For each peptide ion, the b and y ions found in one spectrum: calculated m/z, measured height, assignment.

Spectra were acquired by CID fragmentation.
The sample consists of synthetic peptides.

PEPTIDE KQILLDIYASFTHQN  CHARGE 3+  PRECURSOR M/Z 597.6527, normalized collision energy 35
242.168 | 1 "b4++"; 250.117 | 1 "y4++"; 257.161 | 1 "b2";
261.119 | 5 "y2"; 298.710 | 1 "b5++"; 323.651 | 3 "y5++";
356.224 | 2 "b6++"; 367.167 | 10 "y6++"; 370.245 | 4 "b3";
398.178 | 24 "y3"; 402.685 | 15 "y7++"; 412.766 | 16 "b7++";
483.329 | 16 "b4"; 484.217 | 29 "y8++"; 494.297 | 34 "b8++";
499.226 | 90 "y4"; 529.816 | 100 "b9++"; 540.759 | 7 "y9++";
573.332 | 32 "b10++"; 596.413 | 1 "b5"; 598.273 | 1 "y10++";
646.294 | 62 "y5"; 654.815 | 1 "y11++"; 697.390 | 26 "b12++";
711.357 | 26 "y12++"; 711.440 | 26 "b6"; 733.326 | 66 "y6";
765.919 | 41 "b13++"; 767.899 | 2 "y13++"; 804.363 | 35 "y7";
824.524 | 56 "b7"; 829.949 | 29 "b14++"; 831.928 | 5 "y14++";
967.427 | 9 "y8"; 987.587 | 20 "b8"; 1058.625 | 9 "b9";
1080.511 | 1 "y9"; 1145.656 | 3 "b10"; 1195.538 | 1 "y10";
1393.773 | 1 "b12"; 1421.706 | 1 "y12"

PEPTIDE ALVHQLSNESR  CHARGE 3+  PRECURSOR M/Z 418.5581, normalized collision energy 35
175.119 | 1 "y1"; 185.128 | 8 "b2"; 196.100 | 1 "y3++";
211.132 | 1 "b4++"; 253.122 | 2 "y4++"; 262.151 | 5 "y2";
275.161 | 1 "b5++"; 284.197 | 1 "b3"; 296.638 | 2 "y5++";
331.703 | 5 "b6++"; 353.180 | 1 "y6++"; 375.219 | 8 "b7++";
391.194 | 5 "y3"; 421.256 | 1 "b4"; 432.240 | 1 "b8++";
485.739 | 3 "y8++"; 496.762 | 4 "b9++"; 505.237 | 14 "y4";
535.273 | 100 "y9++"; 540.278 | 1 "b10++"; 549.314 | 2 "b5";
592.269 | 12 "y5"; 662.398 | 2 "b6"; 705.353 | 1 "y6";
749.430 | 1 "b7"; 833.411 | 1 "y7"; 863.473 | 1 "b8"

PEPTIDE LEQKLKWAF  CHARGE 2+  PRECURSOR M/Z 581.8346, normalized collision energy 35
166.086 | 5 "y1"; 237.123 | 8 "y2"; 243.134 | 23 "b2";
250.147 | 1 "b4++"; 276.152 | 1 "y4++"; 371.193 | 11 "b3";
423.203 | 11 "y3"; 460.771 | 53 "y7++"; 463.777 | 17 "b7++";
499.287 | 100 "b4"; 499.295 | 100 "b8++"; 525.293 | 13 "y8++";
551.298 | 33 "y4"; 612.372 | 18 "b5"; 664.382 | 20 "y5";
740.466 | 19 "b6"; 792.477 | 15 "y6"; 920.535 | 22 "y7";
926.546 | 14 "b7"; 997.583 | 11 "b8"; 1049.578 | 1 "y8"

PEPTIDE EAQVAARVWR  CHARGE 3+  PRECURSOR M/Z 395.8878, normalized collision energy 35
175.119 | 1 "y1"; 181.103 | 1 "y2++"; 201.087 | 1 "b2";
308.688 | 8 "y4++"; 329.146 | 7 "b3"; 344.206 | 18 "y5++";
361.198 | 1 "y2"; 363.698 | 1 "b7++"; 379.725 | 100 "y6++";
413.233 | 1 "b8++"; 428.214 | 1 "b4"; 429.259 | 21 "y7++";
460.267 | 2 "y3"; 493.288 | 5 "y8++"; 499.251 | 1 "b5";
506.272 | 1 "b9++"; 528.807 | 1 "y9++"; 570.288 | 1 "b6";
616.368 | 1 "y4"; 687.405 | 1 "y5"; 758.442 | 1 "y6"

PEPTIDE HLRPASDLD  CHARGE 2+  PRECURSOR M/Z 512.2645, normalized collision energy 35
247.129 | 3 "y2"; 251.150 | 9 "b2"; 288.174 | 1 "b5++";
331.690 | 1 "b6++"; 362.156 | 1 "y3"; 387.193 | 1 "y7++";
389.204 | 100 "b7++"; 407.251 | 9 "b3"; 443.735 | 1 "y8++";
445.746 | 81 "b8++"; 449.188 | 1 "y4"; 520.225 | 1 "y5";
575.341 | 3 "b5"; 617.278 | 9 "y6"; 662.373 | 2 "b6";
773.379 | 19 "y7"; 777.400 | 15 "b7"; 886.463 | 12 "y8";
890.484 | 3 "b8"

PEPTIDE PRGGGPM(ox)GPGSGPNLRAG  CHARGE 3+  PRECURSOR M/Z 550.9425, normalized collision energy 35
213.116 | 1 "b5++"; 254.161 | 5 "b2"; 261.643 | 11 "b6++";
303.178 | 27 "y3"; 311.183 | 1 "b3"; 314.182 | 20 "y6++";
335.160 | 26 "b7++"; 342.693 | 11 "y7++"; 363.671 | 16 "b8++";
368.204 | 2 "b4"; 386.209 | 7 "y8++"; 412.198 | 11 "b9++";
414.720 | 1 "y9++"; 416.262 | 10 "y4"; 425.226 | 13 "b5";
440.708 | 18 "b10++"; 463.246 | 100 "y10++"; 484.224 | 35 "b11++";
491.757 | 57 "y11++"; 512.735 | 34 "b12++"; 522.278 | 2 "b6";
561.261 | 1 "b13++"; 565.275 | 1 "y12++"; 613.801 | 7 "y13++";
618.283 | 9 "b14++"; 627.357 | 73 "y6"; 642.312 | 4 "y14++";
669.314 | 47 "b7"; 674.825 | 11 "b15++"; 684.379 | 71 "y7";
699.333 | 4 "y16++"; 726.335 | 56 "b8"; 752.875 | 11 "b16++";
771.411 | 30 "y8"; 777.384 | 1 "y17++"; 788.394 | 1 "b17++";
823.388 | 1 "b9"; 828.432 | 15 "y9"; 880.409 | 6 "b10";
925.485 | 17 "y10"; 967.441 | 5 "b11"; 982.506 | 17 "y11";
1024.463 | 6 "b12"; 1121.516 | 1 "b13"; 1129.542 | 1 "y12"

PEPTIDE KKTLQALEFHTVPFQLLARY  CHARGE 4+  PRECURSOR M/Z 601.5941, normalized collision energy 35
182.081 | 1 "y1"; 200.467 | 1 "b5+++"; 224.146 | 1 "b6+++";
236.168 | 1 "b4++"; 257.197 | 1 "b2"; 261.655 | 6 "y4++";
261.841 | 6 "b7+++"; 300.197 | 1 "b5++"; 304.855 | 1 "b8+++";
318.197 | 5 "y5++"; 335.716 | 1 "b6++"; 338.182 | 5 "y2";
353.878 | 1 "b9+++"; 358.245 | 1 "b3"; 382.227 | 5 "y6++";
392.258 | 2 "b7++"; 399.564 | 1 "b10+++"; 409.219 | 51 "y3";
433.247 | 2 "b11+++"; 448.919 | 1 "y11+++"; 455.761 | 1 "y7++";
456.779 | 4 "b8++"; 466.270 | 10 "b12+++"; 471.329 | 1 "b4";
497.942 | 1 "y12+++"; 498.621 | 9 "b13+++"; 504.287 | 17 "y8++";
522.303 | 55 "y4"; 530.313 | 1 "b9++"; 540.956 | 1 "y13+++";
553.821 | 30 "y9++"; 578.651 | 1 "y14+++"; 635.388 | 61 "y5";
649.367 | 2 "b11++"; 665.719 | 9 "b17+++"; 670.425 | 1 "b6";
682.711 | 1 "y17+++"; 698.901 | 100 "b12++"; 716.393 | 1 "y18+++";
741.432 | 26 "b19+++"; 746.409 | 4 "y12++"; 747.427 | 6 "b13++";
759.091 | 2 "y19+++"; 763.446 | 8 "y6"; 783.509 | 1 "b7";
810.930 | 5 "y13++"; 820.962 | 56 "b14++"; 867.472 | 1 "y14++";
884.991 | 87 "b15++"; 902.991 | 1 "y15++"; 910.515 | 1 "y7";
912.551 | 1 "b8"; 941.533 | 42 "b16++"; 967.020 | 1 "y16++";
1007.567 | 3 "y8"; 1023.562 | 1 "y17++"; 1059.620 | 1 "b9";
1106.636 | 1 "y9"; 1207.683 | 1 "y10"; 1396.795 | 1 "b12";
1640.916 | 1 "b14"

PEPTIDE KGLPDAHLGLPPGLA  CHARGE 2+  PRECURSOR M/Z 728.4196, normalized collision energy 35
203.139 | 1 "y2"; 260.160 | 1 "y3"; 299.208 | 1 "b3";
357.213 | 8 "y4"; 360.195 | 1 "b7++"; 396.261 | 1 "b4";
416.737 | 1 "b8++"; 445.248 | 1 "b9++"; 454.266 | 85 "y5";
473.279 | 1 "y10++"; 501.790 | 1 "b10++"; 511.287 | 4 "b5";
550.317 | 4 "b11++"; 567.350 | 2 "y6"; 579.319 | 1 "y12++";
582.325 | 4 "b6"; 598.843 | 4 "b12++"; 624.372 | 1 "y7";
627.354 | 12 "b13++"; 664.372 | 1 "y14++"; 683.896 | 51 "b14++";
719.383 | 10 "b7"; 737.456 | 1 "y8"; 832.468 | 7 "b8";
874.515 | 4 "y9"; 889.489 | 3 "b9"; 945.552 | 4 "y10";
1002.573 | 100 "b10"; 1060.579 | 1 "y11"; 1099.626 | 6 "b11";
1157.631 | 5 "y12"; 1196.679 | 1 "b12"; 1253.700 | 1 "b13";
1270.715 | 1 "y13"; 1327.737 | 2 "y14"

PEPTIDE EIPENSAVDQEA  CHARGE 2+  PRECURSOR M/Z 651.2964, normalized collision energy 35
219.098 | 4 "y2"; 243.134 | 3 "b2"; 340.187 | 1 "b3";
347.156 | 4 "y3"; 462.183 | 59 "y4"; 469.229 | 9 "b4";
561.251 | 18 "y5"; 583.272 | 19 "b5"; 632.289 | 21 "y6";
670.304 | 12 "b6"; 719.321 | 11 "y7"; 741.341 | 21 "b7";
833.364 | 9 "y8"; 840.410 | 100 "b8"; 955.437 | 9 "b9";
962.406 | 1 "y9"; 1059.459 | 8 "y10"; 1083.495 | 22 "b10";
1212.538 | 1 "b11"

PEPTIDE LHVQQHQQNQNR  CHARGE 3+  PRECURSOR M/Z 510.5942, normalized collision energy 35
175.119 | 4 "y1"; 251.150 | 23 "b2"; 289.162 | 7 "y2";
350.219 | 13 "b3"; 372.201 | 13 "b6++"; 436.230 | 7 "b7++";
462.723 | 21 "y7++"; 478.277 | 15 "b4"; 526.753 | 1 "y8++";
531.263 | 11 "y4"; 557.281 | 3 "b9++"; 590.782 | 10 "y9++";
606.336 | 5 "b5"; 621.310 | 8 "b10++"; 640.316 | 100 "y10++";
659.322 | 7 "y5"; 678.332 | 5 "b11++"; 708.846 | 3 "y11++";
743.395 | 11 "b6"; 787.381 | 5 "y6"

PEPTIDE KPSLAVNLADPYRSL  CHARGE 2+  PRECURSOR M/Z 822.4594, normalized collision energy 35
313.187 | 1 "b3"; 375.235 | 1 "y3"; 411.211 | 1 "y7++";
412.255 | 1 "b8++"; 426.271 | 2 "b4"; 447.774 | 1 "b9++";
497.308 | 2 "b5"; 505.287 | 1 "b10++"; 538.298 | 1 "y4";
574.309 | 1 "y10++"; 596.377 | 4 "b6"; 635.346 | 100 "b12++";
635.351 | 100 "y5"; 666.370 | 1 "y12++"; 710.420 | 2 "b7";
713.396 | 7 "b13++"; 750.378 | 5 "y6"; 756.912 | 5 "b14++";
758.412 | 7 "y14++"; 823.504 | 1 "b8"; 894.541 | 4 "b9";
934.499 | 4 "y8"; 1009.568 | 59 "b10"; 1048.542 | 10 "y9";
1106.620 | 1 "b11"; 1147.611 | 6 "y10"; 1218.648 | 5 "y11";
1269.684 | 1 "b12"; 1331.732 | 2 "y12"; 1418.764 | 6 "y13";
1425.785 | 1 "b13"; 1515.817 | 3 "y14"